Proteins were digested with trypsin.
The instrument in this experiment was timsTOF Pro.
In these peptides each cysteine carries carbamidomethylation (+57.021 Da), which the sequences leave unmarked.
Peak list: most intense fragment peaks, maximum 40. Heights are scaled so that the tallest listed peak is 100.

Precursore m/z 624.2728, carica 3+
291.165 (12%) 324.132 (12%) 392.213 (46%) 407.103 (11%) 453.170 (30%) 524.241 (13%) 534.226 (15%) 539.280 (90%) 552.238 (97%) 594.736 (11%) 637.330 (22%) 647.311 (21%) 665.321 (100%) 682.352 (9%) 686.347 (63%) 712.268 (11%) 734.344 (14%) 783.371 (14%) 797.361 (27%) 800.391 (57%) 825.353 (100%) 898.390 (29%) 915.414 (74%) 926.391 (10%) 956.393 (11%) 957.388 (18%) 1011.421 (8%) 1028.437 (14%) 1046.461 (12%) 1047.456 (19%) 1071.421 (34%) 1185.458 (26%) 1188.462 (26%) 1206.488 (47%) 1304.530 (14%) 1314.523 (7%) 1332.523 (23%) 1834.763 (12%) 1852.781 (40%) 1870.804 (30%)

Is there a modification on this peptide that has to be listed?
No, none to report.

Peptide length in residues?
Number of residues: 16.

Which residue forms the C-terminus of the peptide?
That is lysine (K).

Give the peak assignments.
291.165 [y3 +GSK], 392.213 [y4 +T], 539.280 [y5 +F], 686.347 [y6 +F], 800.391 [y7 +N], 915.414 [y8 +D], 1046.461 [y9 +M], 1206.488 [y10 +C], 324.132 [b3 +EGH], 453.170 [b4 +E], 552.238 [b5 +V], 665.321 [b6 +I], 825.353 [b7 +C], 956.393 [b8 +M], 1071.421 [b9 +D], 1185.458 [b10 +N], 1332.523 [b11 +F], 783.371 [y7-NH3], 898.390 [y8-NH3], 1028.437 [y9-H2O], 594.736 [y10-H2O++], 534.226 [b5-H2O], 647.311 [b6-H2O], 1314.523 [b11-H2O], 524.241 [a5], 637.330 [a6], 797.361 [a7], 1304.530 [a11], 1870.804 [prec], 407.103 [int CMD]

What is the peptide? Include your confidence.
EGHEVICMDNFFTGSK
Confidence: 99%
Other possibilities: none found

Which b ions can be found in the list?
b3, b4, b5, b6, b7, b8, b9, b10 and b11.